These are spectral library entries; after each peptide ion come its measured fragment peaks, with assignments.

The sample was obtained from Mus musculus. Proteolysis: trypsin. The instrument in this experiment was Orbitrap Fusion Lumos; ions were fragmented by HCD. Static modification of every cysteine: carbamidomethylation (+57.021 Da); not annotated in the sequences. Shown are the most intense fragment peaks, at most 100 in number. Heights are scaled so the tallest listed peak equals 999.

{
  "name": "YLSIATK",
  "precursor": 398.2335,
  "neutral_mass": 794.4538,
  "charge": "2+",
  "data": [[120.081, 58], [122.107, 15], [129.065, 29], [129.102, 344, "y(1)-H2O+"], [130.065, 27], [130.086, 78, "y(1)-NH3+"], [131.129, 33], [136.066, 15], [136.076, 999, "imm. Y"], [136.187, 19], [141.065, 43], [143.118, 74], [147.044, 32], [147.113, 170, "y(1)+"], [156.113, 21], [158.092, 28], [159.091, 39], [159.112, 25], [169.061, 36], [173.092, 26], [173.128, 122], [175.119, 172], [178.272, 59], [185.104, 26], [186.087, 53], [193.096, 23], [195.113, 27], [195.149, 20], [196.144, 22], [197.128, 174], [199.108, 57], [199.673, 22], [201.123, 115], [204.135, 79], [210.025, 25], [215.138, 185], [230.150, 49, "y(2)-H2O+"], [237.134, 49], [238.066, 36], [239.068, 44], [239.424, 22], [240.070, 60], [240.134, 38], [243.107, 26], [244.213, 700], [246.079, 24], [246.218, 713], [247.112, 42], [248.160, 189, "y(2)+"], [249.160, 540, "a(2)+"], [254.161, 155], [255.159, 27], [272.162, 82, "internal-SIA"], [277.155, 56, "b(2)+"], [301.188, 34, "y(3)-H2O+"], [302.206, 29], [303.178, 49], [306.158, 73], [319.160, 51], [319.197, 244, "y(3)+"], [334.175, 26], [339.139, 29], [342.198, 34], [350.195, 30], [355.196, 35], [373.206, 70, "internal-SIAT"], [376.219, 71], [376.728, 23], [377.198, 69], [381.160, 55], [381.213, 46], [389.717, 25, "precursor-NH3++"], [428.245, 59], [432.280, 51, "y(4)+"], [438.228, 29], [447.256, 91], [467.767, 32], [473.280, 58], [476.770, 550], [492.239, 185], [501.295, 41], [510.255, 94], [519.314, 521, "y(5)+"], [532.219, 40], [560.336, 44], [580.282, 50], [584.314, 35], [593.286, 95], [614.391, 30, "y(6)-H2O+"], [632.397, 196, "y(6)+"], [637.302, 45], [638.348, 141], [639.359, 41], [673.412, 33], [692.348, 62], [699.382, 182], [777.442, 24], [778.423, 35]]
}
Probability: 0.99

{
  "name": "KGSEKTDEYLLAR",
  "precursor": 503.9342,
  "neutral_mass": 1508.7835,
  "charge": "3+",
  "data": [[129.102, 546], [136.076, 350, "imm. Y"], [143.082, 84], [145.097, 71], [147.113, 79], [149.045, 281], [150.045, 71], [156.076, 73], [161.092, 85], [167.056, 333], [167.118, 101], [168.056, 111], [175.119, 246, "y(1)+"], [178.264, 219], [185.165, 283], [187.144, 254], [189.087, 173], [213.159, 86], [215.139, 87], [217.081, 122], [221.085, 65], [223.109, 86], [226.119, 78], [239.095, 121], [244.166, 193], [246.156, 183, "y(2)+"], [251.101, 102], [272.177, 85], [281.052, 123], [282.053, 184], [296.005, 231], [299.062, 897], [300.063, 999], [301.060, 256], [315.165, 110], [344.977, 136], [345.977, 204], [359.028, 81], [359.240, 405, "y(3)+"], [360.027, 185], [374.212, 105], [379.177, 87], [394.694, 79], [395.196, 85], [396.695, 120], [415.037, 201], [416.037, 742], [417.035, 144], [418.998, 158], [419.229, 68], [428.263, 80], [430.192, 79], [466.190, 101], [471.763, 156], [472.257, 75], [472.324, 473, "y(4)+"], [487.300, 108], [492.253, 215], [497.231, 71], [498.263, 362, "precursor-NH3+++"], [505.745, 151], [511.228, 64, "b(9)-NH3++"], [520.273, 181], [532.263, 117], [533.258, 66], [554.803, 157, "y(9)++"], [556.249, 107], [556.787, 88], [565.327, 85], [576.281, 61, "b(10)++"], [581.215, 310], [598.364, 62], [615.358, 111], [619.353, 76], [629.315, 113], [635.387, 295, "y(5)+"], [640.290, 78], [643.281, 232], [649.813, 267], [682.352, 112, "y(12)-H2O++"], [691.350, 423, "y(12)++"], [699.353, 127], [706.379, 92], [709.438, 69], [726.382, 98], [728.376, 124], [733.396, 121], [743.415, 102], [756.367, 69], [764.427, 179, "y(6)+"], [769.327, 73], [788.373, 72], [792.381, 142], [820.423, 381], [843.400, 101], [869.428, 69], [879.459, 141, "y(7)+"], [980.504, 211, "y(8)+"], [984.466, 133], [1038.484, 67]]
}
Probability: 0.99

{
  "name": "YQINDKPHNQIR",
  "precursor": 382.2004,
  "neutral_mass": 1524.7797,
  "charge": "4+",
  "data": [[120.081, 83], [127.086, 26], [129.066, 39], [129.102, 259], [136.076, 999, "imm. Y"], [141.066, 30], [143.081, 44], [145.097, 53], [147.044, 208], [147.113, 71], [155.081, 47], [158.092, 29, "y(1)-NH3+"], [159.113, 408], [173.092, 59], [173.128, 45], [174.055, 34], [175.119, 236, "y(1)+"], [178.259, 72], [181.096, 125], [187.090, 28], [187.108, 77], [196.144, 70], [197.128, 331], [207.124, 26], [213.123, 39], [214.155, 74], [224.139, 30], [226.118, 88], [230.078, 32], [232.111, 55], [235.119, 70], [244.127, 30], [254.115, 29], [261.123, 28], [265.661, 36], [272.172, 32], [276.101, 28], [288.204, 62, "y(2)+"], [292.129, 62, "b(2)+"], [294.142, 25], [303.178, 41], [306.156, 33], [323.133, 50], [334.185, 136, "y(5)++"], [338.182, 53], [338.693, 61], [339.178, 36], [341.146, 25], [361.219, 50], [365.699, 24], [368.854, 35], [374.206, 62], [387.206, 34, "b(3)-H2O+"], [407.229, 257], [408.202, 25], [412.226, 30, "y(10)+++"], [414.273, 28], [416.262, 94, "y(3)+"], [431.236, 70], [438.247, 26, "y(7)-NH3++"], [443.235, 53], [443.747, 117], [443.900, 28], [446.758, 108, "y(7)++"], [447.756, 26], [448.909, 148], [449.240, 180], [451.268, 130], [451.754, 42], [452.262, 86], [453.208, 32], [465.759, 63], [466.260, 92], [478.262, 54], [495.763, 29, "y(8)-NH3++"], [496.259, 37], [498.280, 27], [499.261, 35], [503.292, 145], [504.276, 97, "y(8)++"], [508.269, 97], [513.276, 45, "y(4)-NH3+"], [522.302, 131], [530.306, 219, "y(4)+"], [543.780, 26], [552.785, 97, "y(9)-NH3++"], [561.293, 250, "y(9)++"], [564.282, 38], [576.303, 26], [579.314, 337], [592.284, 43], [611.365, 26], [623.350, 158], [632.283, 30], [633.336, 52], [643.595, 25], [663.319, 40], [667.361, 122, "y(5)+"], [747.387, 41, "y(6)-NH3+"], [764.416, 498, "y(6)+"]]
}
Probability: 0.99

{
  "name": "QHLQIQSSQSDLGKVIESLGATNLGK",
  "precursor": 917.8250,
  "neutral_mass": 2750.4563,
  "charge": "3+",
  "data": [[129.102, 504, "y(1)-H2O+"], [133.674, 63], [136.076, 156], [178.267, 548], [186.123, 203, "y(2)-H2O+"], [204.134, 252, "y(2)+"], [246.092, 236], [248.115, 121, "b(2)-H2O+"], [249.098, 436, "b(2)-NH3+"], [266.124, 194, "b(2)+"], [317.221, 126, "y(3)+"], [362.185, 166, "b(3)-NH3+"], [379.210, 193, "b(3)+"], [431.259, 95, "y(4)+"], [490.243, 325, "b(4)-NH3+"], [532.312, 98, "y(5)+"], [603.331, 257, "b(5)-NH3+"], [620.356, 138, "b(5)+"], [658.869, 113], [660.369, 262, "y(7)+"], [661.145, 94], [694.403, 114], [729.366, 130], [729.863, 168], [730.377, 191], [750.938, 130], [769.874, 115], [773.465, 119, "y(8)+"], [816.921, 212, "b(15)-NH3++"], [817.434, 122, "b(7)-H2O+"], [844.967, 107], [846.790, 223], [860.484, 242, "y(9)+"], [868.861, 178], [876.138, 188], [880.476, 200], [900.519, 111], [906.823, 160], [907.146, 163], [911.823, 272, "precursor-H2O+++"], [912.156, 999, "precursor-NH3+++"], [959.523, 112], [989.529, 360, "y(10)+"], [1002.542, 177, "y(20)++"], [1003.025, 149], [1010.561, 178], [1015.539, 101], [1037.568, 148, "b(19)-H2O++"], [1058.074, 145], [1058.550, 248], [1066.565, 153, "y(21)++"], [1067.062, 349, "y(21)++ iso1"], [1068.080, 181], [1102.599, 421, "y(11)+"], [1123.110, 162, "y(22)++"], [1123.593, 394], [1127.593, 188], [1132.126, 144], [1132.606, 164], [1201.680, 297, "y(12)+"], [1202.663, 174], [1205.629, 305], [1235.589, 171, "b(11)-NH3+"], [1243.690, 177, "y(24)++"], [1244.179, 342], [1252.652, 228], [1348.644, 200, "b(12)-NH3+"], [1365.752, 127], [1387.768, 167], [1458.725, 174]]
}
Probability: 0.99